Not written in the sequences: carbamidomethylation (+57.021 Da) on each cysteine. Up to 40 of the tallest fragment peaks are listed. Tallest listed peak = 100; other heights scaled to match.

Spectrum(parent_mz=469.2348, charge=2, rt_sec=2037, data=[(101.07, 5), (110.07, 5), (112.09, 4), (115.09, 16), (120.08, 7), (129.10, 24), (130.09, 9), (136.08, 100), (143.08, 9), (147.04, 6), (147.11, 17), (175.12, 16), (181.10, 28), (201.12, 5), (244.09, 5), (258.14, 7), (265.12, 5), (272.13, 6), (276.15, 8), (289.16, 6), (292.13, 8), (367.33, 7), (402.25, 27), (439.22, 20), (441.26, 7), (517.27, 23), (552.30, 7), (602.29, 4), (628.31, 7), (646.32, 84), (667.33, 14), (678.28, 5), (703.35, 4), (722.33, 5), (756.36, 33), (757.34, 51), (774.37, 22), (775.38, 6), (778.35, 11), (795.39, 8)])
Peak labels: {"imm Q": 101.07, "a2": 115.09, "y1-H2O": 129.10, "y1-NH3": 130.09, "imm Y": 136.08, "b2": 143.08, "y1": 147.11, "y2-H2O": 258.14, "y2": 276.15, "y3": 439.22, "y4": 552.30, "y5": 667.33, "y6-NH3": 778.35, "y6": 795.39}
Proposed peptide: AAQDIYEK
Conf.: 0.99
Lower-ranked matches: nothing close
Monoisotopic mass: 936.4553 Da
Intensity explained: 39%
Cleavages seen: 6 of 7
From protein: glutamate dehydrogenase [NAD(P)(+)] (g.3132, A0A1B6F5T7)
Position in protein: 499-506
Observed mass: 936.455 Da
Probable second peptide in the scan: YQEDLNR (2+, m/z 469.22): y1 175.12, y2 289.16, b2 292.13, y3 402.25, y4 517.27, y5 646.32, y6 774.37

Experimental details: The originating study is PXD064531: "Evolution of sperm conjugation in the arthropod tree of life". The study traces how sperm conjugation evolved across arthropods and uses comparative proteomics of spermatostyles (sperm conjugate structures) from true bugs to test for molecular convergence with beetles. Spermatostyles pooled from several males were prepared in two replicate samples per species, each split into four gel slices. Recorded for this sample: organism: Cuerna striata; material: spermatostyles (pooled from several males); extract: SDS-PAGE gel slice, in-gel tryptic digest; fraction: gel slice 3. Protease for the digest: trypsin. Instrument | Orbitrap Fusion Lumos.